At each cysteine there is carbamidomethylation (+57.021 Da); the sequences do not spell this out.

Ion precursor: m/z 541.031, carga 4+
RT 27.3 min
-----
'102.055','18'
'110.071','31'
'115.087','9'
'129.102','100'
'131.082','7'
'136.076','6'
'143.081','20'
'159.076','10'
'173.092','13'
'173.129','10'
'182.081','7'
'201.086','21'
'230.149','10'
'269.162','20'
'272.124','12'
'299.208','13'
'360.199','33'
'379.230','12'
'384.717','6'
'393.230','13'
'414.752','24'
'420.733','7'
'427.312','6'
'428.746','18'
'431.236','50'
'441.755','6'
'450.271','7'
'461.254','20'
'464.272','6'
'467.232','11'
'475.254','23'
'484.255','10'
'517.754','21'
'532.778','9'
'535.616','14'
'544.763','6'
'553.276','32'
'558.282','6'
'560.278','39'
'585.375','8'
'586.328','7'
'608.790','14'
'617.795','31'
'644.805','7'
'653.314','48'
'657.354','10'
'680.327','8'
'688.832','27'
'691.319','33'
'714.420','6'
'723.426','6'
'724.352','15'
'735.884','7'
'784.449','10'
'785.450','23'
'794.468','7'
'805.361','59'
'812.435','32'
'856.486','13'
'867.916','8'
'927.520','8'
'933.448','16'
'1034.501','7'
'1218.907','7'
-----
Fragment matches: 102.055 -> imm(E), 115.087 -> AA-CO internal, 131.082 -> SA-CO internal, 143.081 -> AA internal, 159.076 -> SA internal, 173.092 -> AT internal, 201.086 -> AE internal, 230.149 -> TK internal, 272.124 -> AEA internal, 299.208 -> b3, 360.199 -> y4, 384.717 -> b8-NH3++, 393.230 -> b8++, 428.746 -> b9++, 431.236 -> y5, 464.272 -> b10++, 467.232 -> y9++, 517.754 -> y10++, 544.763 -> y11-NH3++, 553.276 -> y11++, 560.278 -> y6, 585.375 -> b6, 608.790 -> y12-H2O++, 617.795 -> y12++, 644.805 -> y13-NH3++, 653.314 -> y13++, 688.832 -> y14++, 691.319 -> y7, 714.420 -> b7, 724.352 -> y15++, 785.450 -> b8, 805.361 -> y8, 856.486 -> b9, 927.520 -> b10, 933.448 -> y9, 1034.501 -> y10
Call: KAVKSAEAAAEATKNMEAGAGR
Confidence in the match: 99%
Other possibilities: none
Mods: none | Share of listed intensity explained: 62% | Bonds covered: 14 of 21 | From protein: Triokinase/FMN cyclase (TKFC, Q3LXA3) | Neutral mass: 2160.095 Da | Residues whose order the peaks leave open: K1-V3, K4-A6, G19-R22

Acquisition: Origin (species): Homo sapiens. Fragment ions were generated by HCD.